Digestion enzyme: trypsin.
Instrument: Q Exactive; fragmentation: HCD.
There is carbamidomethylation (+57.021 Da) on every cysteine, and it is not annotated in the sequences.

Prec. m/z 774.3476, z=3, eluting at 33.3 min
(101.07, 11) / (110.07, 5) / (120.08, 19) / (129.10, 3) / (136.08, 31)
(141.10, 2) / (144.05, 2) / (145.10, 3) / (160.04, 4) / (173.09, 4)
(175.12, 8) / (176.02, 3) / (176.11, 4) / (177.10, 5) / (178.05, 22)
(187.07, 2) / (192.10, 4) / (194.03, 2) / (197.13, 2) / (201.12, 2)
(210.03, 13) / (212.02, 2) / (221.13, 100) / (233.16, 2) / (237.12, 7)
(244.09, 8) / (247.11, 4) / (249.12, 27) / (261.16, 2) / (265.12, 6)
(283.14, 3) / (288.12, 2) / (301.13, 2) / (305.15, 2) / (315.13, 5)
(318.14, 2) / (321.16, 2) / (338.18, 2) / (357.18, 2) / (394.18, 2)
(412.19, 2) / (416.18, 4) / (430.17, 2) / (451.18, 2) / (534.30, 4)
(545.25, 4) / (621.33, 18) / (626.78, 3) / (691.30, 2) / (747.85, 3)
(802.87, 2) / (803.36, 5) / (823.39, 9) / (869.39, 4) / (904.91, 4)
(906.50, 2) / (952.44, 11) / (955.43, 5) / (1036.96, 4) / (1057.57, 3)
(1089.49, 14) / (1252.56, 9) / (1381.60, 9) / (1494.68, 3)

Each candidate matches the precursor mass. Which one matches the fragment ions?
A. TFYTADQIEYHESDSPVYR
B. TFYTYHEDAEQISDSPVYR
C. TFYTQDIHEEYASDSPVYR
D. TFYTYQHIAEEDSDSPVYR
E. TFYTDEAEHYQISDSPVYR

Best fit: A
Ion matches (b and y): 20 for A, 10 for B, 11 for C, 10 for D and 10 for E.

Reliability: very high
Fragment annotation: 221.13 = a2, 136.08 = Y immonium, 249.12 = b2, 120.08 = F immonium, 621.33 = y5, 1089.49 = y9, 101.07 = Q immonium, 952.44 = y8, 1252.56 = y10, 1381.60 = y11, 823.39 = y7, 244.09 = DQ internal, 175.12 = y1, 237.12 = YT-28 internal, 265.12 = YT internal, 315.13 = ADQ internal, 955.43 = y16(2+), 803.36 = y13-17(2+), 110.07 = H immonium, 545.25 = y9(2+), 904.91 = y15(2+), 1036.96 = y17(2+), 534.30 = y4, 247.11 = YT-18 internal, 416.18 = TADQ internal, 173.09 = TA internal, 869.39 = y14(2+), 1494.68 = y12, 145.10 = TA-28 internal, 747.85 = y12(2+), 626.78 = y10(2+), 691.30 = y11(2+), 288.12 = TAD internal, 412.19 = b3, 338.18 = y2, 451.18 = YTAD internal, 301.13 = YH internal, 430.17 = EYH internal, 394.18 = b3-18, 802.87 = y13-18(2+), 187.07 = AD internal, 321.16 = y2-17, 197.13 = PV internal, 357.18 = DQI internal